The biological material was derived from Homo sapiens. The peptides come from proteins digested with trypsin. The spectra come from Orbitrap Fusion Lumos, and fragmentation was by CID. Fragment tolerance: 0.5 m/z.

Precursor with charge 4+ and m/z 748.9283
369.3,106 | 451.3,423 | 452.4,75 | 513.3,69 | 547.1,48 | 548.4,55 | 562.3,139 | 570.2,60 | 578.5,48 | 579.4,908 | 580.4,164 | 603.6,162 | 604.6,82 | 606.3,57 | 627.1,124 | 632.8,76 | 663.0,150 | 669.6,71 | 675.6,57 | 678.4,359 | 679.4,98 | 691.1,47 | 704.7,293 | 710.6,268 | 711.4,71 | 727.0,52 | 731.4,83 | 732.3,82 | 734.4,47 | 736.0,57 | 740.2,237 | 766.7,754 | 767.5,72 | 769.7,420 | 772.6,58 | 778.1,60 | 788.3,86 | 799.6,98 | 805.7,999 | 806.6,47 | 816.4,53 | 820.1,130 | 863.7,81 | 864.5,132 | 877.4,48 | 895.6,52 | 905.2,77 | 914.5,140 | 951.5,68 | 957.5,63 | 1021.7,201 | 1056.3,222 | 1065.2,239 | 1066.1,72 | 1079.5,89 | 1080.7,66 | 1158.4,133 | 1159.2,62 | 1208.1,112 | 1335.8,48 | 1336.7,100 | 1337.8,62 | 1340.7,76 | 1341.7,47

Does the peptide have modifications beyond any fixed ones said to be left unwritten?
Yes. What should be reported: a TMTpro tag on the N-terminus, a TMTpro tag on K1 and a TMTpro tag on K19.

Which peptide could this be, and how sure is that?
(+304.21)-K(+304.21)PTEFIGGVTSTSQSWVQK(+304.21) 99%

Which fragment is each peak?
579.4  y2+
451.3  y1+
769.7  b9++
678.4  y3+
1065.2  b15++
1056.3  b15-H2O++
1021.7  b14++
580.4  y2+ isotope
663.0  b6++
562.3  y2-NH3+
1158.4  b16++
864.5  y4+
820.1  b10++
1208.1  b17++
369.3  b1++
1336.7  y9-H2O+
679.4  y3+ isotope
1079.5  y6+
863.7  b11++
452.4  y1+ isotope
951.5  y5+
957.5  b13++
1337.8  y9-H2O+ isotope
778.1  y11++
606.3  b5++

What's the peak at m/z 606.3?
m/z 606.3 is b5++: the first 5 residues (KPTEF), charge 2+.

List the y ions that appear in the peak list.
y1, y2, y3, y4, y5, y6 and y11.